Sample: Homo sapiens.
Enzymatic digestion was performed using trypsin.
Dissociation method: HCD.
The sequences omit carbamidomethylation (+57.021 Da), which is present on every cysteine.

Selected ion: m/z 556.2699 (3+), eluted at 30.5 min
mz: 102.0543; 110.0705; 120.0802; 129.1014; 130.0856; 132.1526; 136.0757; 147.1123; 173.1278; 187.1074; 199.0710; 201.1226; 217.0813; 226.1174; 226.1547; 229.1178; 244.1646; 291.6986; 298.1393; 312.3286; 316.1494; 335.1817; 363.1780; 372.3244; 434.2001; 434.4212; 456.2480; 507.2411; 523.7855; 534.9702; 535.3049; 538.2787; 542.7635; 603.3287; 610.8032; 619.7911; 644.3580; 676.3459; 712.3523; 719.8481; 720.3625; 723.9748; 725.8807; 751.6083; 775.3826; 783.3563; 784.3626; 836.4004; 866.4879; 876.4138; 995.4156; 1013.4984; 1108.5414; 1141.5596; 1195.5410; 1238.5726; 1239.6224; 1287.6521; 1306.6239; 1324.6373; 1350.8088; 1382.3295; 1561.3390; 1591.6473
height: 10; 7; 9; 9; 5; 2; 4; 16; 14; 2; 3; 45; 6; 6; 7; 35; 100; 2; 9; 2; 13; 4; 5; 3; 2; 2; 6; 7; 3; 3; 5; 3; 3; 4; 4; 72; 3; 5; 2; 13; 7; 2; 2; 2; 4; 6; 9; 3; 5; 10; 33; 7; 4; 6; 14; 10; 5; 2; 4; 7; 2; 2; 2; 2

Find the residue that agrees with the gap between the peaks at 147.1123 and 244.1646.
The residue matching the gap of 97.0523 is proline (P), residue mass 97.0528.

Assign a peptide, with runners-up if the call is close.
VESLPGAHGTDFPDPK (high, 99%)

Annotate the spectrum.
  102.0543 imm E
  110.0705 imm H
  120.0802 imm F
  129.1014 y1-H2O
  130.0856 y1-NH3
  147.1123 y1
  199.0710 internal ES-H2O
  201.1226 a2
  217.0813 internal ES
  226.1174 internal PGA
  226.1547 y2-H2O
  229.1178 b2
  244.1646 y2
  298.1393 b3-H2O
  316.1494 b3
  363.1780 internal PGAH
  456.2480 y4
  507.2411 y9(2+)
  542.7635 y10(2+)
  619.7911 y12(2+)
  676.3459 y13(2+)
  719.8481 y14(2+)
  784.3626 y15(2+)
  876.4138 y8
  1238.5726 y12

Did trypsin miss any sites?
It has none.